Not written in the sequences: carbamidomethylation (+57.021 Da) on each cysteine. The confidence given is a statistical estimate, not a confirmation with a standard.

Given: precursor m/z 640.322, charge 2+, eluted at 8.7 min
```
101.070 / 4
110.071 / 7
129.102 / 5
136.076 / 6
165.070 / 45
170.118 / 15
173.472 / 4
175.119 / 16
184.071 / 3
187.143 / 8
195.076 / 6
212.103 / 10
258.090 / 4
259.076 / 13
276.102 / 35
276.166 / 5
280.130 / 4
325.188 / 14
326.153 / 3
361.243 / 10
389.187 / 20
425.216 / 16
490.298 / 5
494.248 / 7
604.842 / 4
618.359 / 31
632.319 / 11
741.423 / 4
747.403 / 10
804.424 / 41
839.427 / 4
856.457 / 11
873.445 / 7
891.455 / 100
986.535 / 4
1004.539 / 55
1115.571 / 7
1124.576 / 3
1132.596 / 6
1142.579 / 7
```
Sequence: M[Oxidation]QLSGEGAK[hydroxyisobutyryl]TR (very likely, 90%)
Mods: oxidation on M1 and hydroxyisobutyrylation on K9 | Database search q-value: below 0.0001 | Protein: Mitochondrial 2-oxoglutarate/malate carrier protein (Slc25a11, Q9CR62) | Precursor neutral mass: 1278.629 Da | Stretches of unproven order: G7-A8
Matched peaks:
immonium Q: 101.070
y1: 175.119
b2-CH4SO: 212.103
b2-H2O: 258.090
b2-NH3: 259.076
b2: 276.102
y2: 276.166
b3-CH4SO: 325.188
b3: 389.187
y3: 490.298
y5: 618.359
y6: 747.403
y7: 804.424
y8-H2O: 873.445
y8: 891.455
y9-H2O: 986.535
y9: 1004.539
y10-NH3: 1115.571
y10: 1132.596

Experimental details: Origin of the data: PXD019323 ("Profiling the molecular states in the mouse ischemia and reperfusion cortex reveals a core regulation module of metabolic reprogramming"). Biological source: Mus musculus. Peptides were generated by digestion with trypsin. Spectra from Q Exactive Plus, fragmentation method HCD.